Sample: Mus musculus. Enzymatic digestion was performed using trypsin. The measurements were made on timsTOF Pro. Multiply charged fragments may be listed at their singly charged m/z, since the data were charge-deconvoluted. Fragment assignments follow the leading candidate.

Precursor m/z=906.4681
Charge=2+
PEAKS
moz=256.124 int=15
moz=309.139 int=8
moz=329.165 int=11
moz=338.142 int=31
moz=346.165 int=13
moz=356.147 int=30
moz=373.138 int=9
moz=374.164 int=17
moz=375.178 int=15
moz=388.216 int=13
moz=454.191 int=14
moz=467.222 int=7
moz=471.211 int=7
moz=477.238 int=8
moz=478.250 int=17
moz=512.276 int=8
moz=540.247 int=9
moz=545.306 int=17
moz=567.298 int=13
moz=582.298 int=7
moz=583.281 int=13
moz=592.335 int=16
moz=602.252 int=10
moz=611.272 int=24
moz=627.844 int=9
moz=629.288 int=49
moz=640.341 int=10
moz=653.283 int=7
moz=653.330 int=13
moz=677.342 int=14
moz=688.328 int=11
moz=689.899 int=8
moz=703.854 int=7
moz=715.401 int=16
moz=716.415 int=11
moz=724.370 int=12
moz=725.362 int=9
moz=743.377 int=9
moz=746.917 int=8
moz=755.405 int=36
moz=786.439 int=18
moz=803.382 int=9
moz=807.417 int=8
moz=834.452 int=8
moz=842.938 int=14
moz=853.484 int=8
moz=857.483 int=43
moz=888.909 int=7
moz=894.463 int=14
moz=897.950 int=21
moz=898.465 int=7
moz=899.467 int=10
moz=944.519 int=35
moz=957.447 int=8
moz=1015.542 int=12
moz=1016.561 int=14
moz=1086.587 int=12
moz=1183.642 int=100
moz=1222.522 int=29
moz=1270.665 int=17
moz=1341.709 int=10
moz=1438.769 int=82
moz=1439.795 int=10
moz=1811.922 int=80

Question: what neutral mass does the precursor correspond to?
First m/z − 1.00728, then × 2: 1810.922 Da.

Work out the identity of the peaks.
545.31 y6, 715.40 y8, 786.44 y9, 857.48 y10, 944.52 y11, 1015.54 y12, 1086.59 y13, 1183.64 y14, 592.34 y14++, 1270.67 y15, 1341.71 y16, 1438.77 y17, 755.41 y18++, 374.16 b4, 471.21 b5, 629.29 b7, 454.19 b5-NH3, 611.27 b7-H2O, 897.95 parent-NH3++, 1811.92 parent

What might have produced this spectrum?
1. QSSAPASPAASAAGLAGQAAK (99%)